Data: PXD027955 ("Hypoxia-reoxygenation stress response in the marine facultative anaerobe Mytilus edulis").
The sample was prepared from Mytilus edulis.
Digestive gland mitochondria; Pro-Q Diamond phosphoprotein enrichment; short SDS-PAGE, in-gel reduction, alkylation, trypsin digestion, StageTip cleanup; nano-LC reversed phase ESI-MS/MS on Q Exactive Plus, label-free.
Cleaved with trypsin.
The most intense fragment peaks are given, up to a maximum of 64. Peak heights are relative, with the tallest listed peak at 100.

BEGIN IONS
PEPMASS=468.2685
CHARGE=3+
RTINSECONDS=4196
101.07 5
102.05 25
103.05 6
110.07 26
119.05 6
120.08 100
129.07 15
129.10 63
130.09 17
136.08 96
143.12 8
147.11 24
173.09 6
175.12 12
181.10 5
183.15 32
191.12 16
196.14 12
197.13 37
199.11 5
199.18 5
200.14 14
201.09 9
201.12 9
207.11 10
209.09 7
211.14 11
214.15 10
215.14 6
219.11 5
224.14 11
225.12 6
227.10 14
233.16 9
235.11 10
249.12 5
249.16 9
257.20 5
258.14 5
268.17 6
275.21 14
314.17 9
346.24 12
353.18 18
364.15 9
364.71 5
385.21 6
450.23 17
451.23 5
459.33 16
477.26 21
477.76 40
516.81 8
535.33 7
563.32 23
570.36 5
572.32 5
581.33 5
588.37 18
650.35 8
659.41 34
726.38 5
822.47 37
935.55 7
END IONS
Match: QIEPIYAELAKK
Reliability: very strong, 99%
PTMs: none | Calculated monoisotopic mass: 1401.7868 Da | Bond coverage: 9 of 11 | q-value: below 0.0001 | Protein: Protein disulfide-isomerase (MEDL_18638, A0A8S3RB33) | Neutral mass: 1401.784 Da
Marked peaks: y1 147.11, y2 275.21, y3 346.24, y4 459.33, y5 588.37, y6 659.41, y7 822.47, y8 935.55, y9(2+) 516.81, b5 581.33, y1-18 129.10, y1-17 130.09, y2-18 257.20, y5-18 570.36, y10-18(2+) 572.32, b2-18 224.14, b2-17 225.12, b3-18 353.18, b4-18 450.23, b5-18 563.32, b6-18 726.38, a1 101.07, a2 214.15, internal-AEL 314.17, internal-YAE 364.15, internal-AELA 385.21, imm(E) 102.05, imm(Y) 136.08